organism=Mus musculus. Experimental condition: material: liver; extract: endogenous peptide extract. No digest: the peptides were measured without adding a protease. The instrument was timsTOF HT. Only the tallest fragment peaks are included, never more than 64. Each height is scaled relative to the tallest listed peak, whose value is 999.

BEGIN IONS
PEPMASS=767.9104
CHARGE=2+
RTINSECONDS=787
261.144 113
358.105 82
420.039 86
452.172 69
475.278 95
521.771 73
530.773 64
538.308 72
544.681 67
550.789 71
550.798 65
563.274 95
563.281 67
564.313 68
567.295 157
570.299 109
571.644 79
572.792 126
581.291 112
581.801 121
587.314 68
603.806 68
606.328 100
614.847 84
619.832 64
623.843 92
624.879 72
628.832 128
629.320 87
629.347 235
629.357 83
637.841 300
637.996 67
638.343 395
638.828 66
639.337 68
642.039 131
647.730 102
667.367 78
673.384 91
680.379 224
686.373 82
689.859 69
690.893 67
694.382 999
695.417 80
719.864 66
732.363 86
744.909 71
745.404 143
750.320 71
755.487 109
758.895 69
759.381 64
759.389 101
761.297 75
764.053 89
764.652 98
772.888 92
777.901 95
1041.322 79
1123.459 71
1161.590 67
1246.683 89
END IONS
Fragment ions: {"261.144": "y2 +LE", "475.278": "y4 +TL", "530.773": "b11++", "1161.590": "b12 +T", "581.291": "b12++", "637.841": "b13++ +L", "694.382": "b14++ +L", "521.771": "b11-H2O++", "628.832": "b13-H2O++", "629.320": "b13-NH3++", "759.389": "precursor-NH3++", "638.343": "b13++ isotope"}
Suggested sequence: VTRKDGSASGTTLLE 0.90
Modifications: none
Elemental formula: C63H111N19O25
Monoisotopic mass: 1533.7999 Da
Mass error: +4.2 ppm
Backbone bonds with an ion: 4 of 14
Source protein: Elongation factor 1-alpha 1 (Eef1a1, P10126)
Residues: 216-230